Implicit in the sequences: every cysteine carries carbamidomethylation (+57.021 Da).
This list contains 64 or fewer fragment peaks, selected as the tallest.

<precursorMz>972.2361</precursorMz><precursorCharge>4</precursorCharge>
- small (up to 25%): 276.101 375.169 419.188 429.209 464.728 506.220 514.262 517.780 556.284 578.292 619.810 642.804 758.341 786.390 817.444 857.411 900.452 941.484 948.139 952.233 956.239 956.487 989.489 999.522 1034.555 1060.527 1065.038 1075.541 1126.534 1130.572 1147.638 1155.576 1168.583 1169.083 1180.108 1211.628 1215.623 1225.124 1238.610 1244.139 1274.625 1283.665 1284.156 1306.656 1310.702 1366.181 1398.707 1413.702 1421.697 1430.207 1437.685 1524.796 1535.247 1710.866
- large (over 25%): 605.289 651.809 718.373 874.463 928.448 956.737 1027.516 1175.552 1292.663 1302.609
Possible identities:
1. RNVGESDVAVQM(ox)PGAVVRPGNWIYVDADGVLVSDER (high)
Modified residues: oxidation on M12
Explained intensity: 91%
Cleavages seen: 25 of 35
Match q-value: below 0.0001
Stretches of unproven order: R1-E5, S6-D7, V17-R18, P19-N21, D34-R36
Peaks accounted for: {"y3": 419.188, "y4": 506.220, "y5": 605.289, "y6": 718.373, "y7": 817.444, "y8": 874.463, "y9": 989.489, "y10": 1060.527, "y11": 1175.552, "y12": 1274.625, "y13": 1437.685, "y20²⁺": 1130.572, "y21²⁺": 1180.108, "y22²⁺": 1215.623, "y23²⁺": 1244.139, "y24²⁺": 1292.663, "y25²⁺": 1366.181, "y26²⁺": 1430.207, "b5": 556.284, "b7": 758.341, "b8": 857.411, "b8²⁺": 429.209, "b9": 928.448, "b9²⁺": 464.728, "b10": 1027.516, "b10²⁺": 514.262, "b11": 1155.576, "b11²⁺": 578.292, "b12": 1302.609, "b12²⁺": 651.809, "b18²⁺": 941.484, "b21²⁺": 1075.541, "b22²⁺": 1168.583, "b23²⁺": 1225.124, "b24²⁺": 1306.656, "b26²⁺": 1413.702, "b29²⁺": 1535.247, "y24-H2O²⁺": 1283.665, "y24-NH3²⁺": 1284.156, "y26-NH3²⁺": 1421.697, "b12-CH4SO": 1238.610, "b12-H2O²⁺": 642.804, "a9": 900.452, "a10": 999.522, "precursor-CH4SO⁴⁺": 956.239, "internal QM(ox)": 276.101, "internal VQM(ox)": 375.169, "precursor-CH4SO⁴⁺ iso1": 956.487, "precursor-CH4SO⁴⁺ iso2": 956.737, "b22²⁺ iso1": 1169.083}

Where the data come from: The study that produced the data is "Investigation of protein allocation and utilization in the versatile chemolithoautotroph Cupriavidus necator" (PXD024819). The analysed material came from Cupriavidus necator H16. Conditions of this sample: strain: H16 (DSM 428); genome: GCA_000009285.2; material: whole cells; setting: chemostat steady state; medium: minimal medium, ammonium limitation (fructose carbon source); dilution rate: 0.25 per hour. The proteins were cleaved with trypsin. MS instrument: Q Exactive HF | fragmentation: HCD.